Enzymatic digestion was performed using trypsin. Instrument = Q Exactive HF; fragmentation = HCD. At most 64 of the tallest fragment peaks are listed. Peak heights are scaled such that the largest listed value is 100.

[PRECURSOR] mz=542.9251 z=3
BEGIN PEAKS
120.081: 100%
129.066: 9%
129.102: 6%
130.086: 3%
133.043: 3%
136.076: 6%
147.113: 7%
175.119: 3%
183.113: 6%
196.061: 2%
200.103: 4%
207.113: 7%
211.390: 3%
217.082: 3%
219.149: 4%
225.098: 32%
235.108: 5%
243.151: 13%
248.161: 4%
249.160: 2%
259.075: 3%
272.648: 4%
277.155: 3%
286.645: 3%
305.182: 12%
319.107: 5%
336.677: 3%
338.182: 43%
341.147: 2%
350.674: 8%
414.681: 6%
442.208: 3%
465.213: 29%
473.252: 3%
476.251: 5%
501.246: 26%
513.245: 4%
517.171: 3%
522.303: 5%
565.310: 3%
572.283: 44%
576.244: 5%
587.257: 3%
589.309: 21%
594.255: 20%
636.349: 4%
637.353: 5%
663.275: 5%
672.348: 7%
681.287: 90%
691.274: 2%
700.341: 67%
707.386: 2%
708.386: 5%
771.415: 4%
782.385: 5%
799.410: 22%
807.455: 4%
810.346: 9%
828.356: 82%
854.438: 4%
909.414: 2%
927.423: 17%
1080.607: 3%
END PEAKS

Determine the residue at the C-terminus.
Lysine, symbol K.

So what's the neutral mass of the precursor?
Neutral mass = 3 × (m/z − 1.00728) = 1625.753 Da.

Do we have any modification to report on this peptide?
Yes. The peptide carries the following: carbamidomethylation on C11.

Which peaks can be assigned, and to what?
147.11 y1 +K
248.16 y2 +T
305.18 y3 +G
465.21 y4 +C(+57.02)
594.26 y5 +E
681.29 y6 +S
341.15 y6++
828.36 y7 +F
414.68 y7++
927.42 y8 +V
225.10 b2 +SH
338.18 b3 +I
501.25 b4 +Y
572.28 b5 +A
286.65 b5++
700.34 b6 +Q
350.67 b6++
799.41 b7 +V
129.10 y1-H2O
130.09 y1-NH3
576.24 y5-H2O
663.28 y6-H2O
810.35 y7-H2O
909.41 y8-H2O
782.39 b7-NH3
473.25 a4
672.35 a6
771.42 a7
200.10 int AQ
207.11 int YA-CO
217.08 int SE
235.11 int YA
249.16 int IY-CO
277.16 int IY
319.11 int C(+57.02)GT
476.25 int IYAQ
120.08 imm(F)
133.04 imm(C(cam))
136.08 imm(Y)

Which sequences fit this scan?
1) SHIYAQVFSEC(+57.02)GTK - 99%

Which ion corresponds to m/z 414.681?
Peak m/z 414.681 -> y7++: the last 7 residues (FSECGTK), charge 2+.

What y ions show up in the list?
y1, y2, y3, y4, y5, y6, y7 and y8.